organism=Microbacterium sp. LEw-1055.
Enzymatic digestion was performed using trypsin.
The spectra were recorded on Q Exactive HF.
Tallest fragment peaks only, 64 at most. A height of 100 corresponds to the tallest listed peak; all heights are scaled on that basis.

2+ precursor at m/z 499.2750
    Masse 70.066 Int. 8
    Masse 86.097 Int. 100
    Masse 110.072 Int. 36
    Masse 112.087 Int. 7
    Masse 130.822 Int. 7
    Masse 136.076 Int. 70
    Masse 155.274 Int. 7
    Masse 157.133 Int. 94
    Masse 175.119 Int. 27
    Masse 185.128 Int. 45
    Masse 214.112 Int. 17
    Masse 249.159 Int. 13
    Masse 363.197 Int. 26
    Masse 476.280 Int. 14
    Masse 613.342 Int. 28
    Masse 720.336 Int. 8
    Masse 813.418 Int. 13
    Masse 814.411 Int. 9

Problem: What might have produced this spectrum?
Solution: ALAEHLSTR
Confidence in the match: 0.99

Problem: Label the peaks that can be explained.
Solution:
- immonium L/I, 86.097
- a(2), 157.133
- b(2), 185.128
- immonium H, 110.072
- y(5), 613.342
- y(1), 175.119
- y(3), 363.197
- y(4), 476.280
- y(7), 813.418
- immonium R-NH3, 112.087

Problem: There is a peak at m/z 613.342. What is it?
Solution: m/z 613.342 is assigned as y(5), that is, the last 5 residues (HLSTR), charge 1+.

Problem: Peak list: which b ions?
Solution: b2.

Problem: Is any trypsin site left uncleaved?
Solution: No missed cleavages.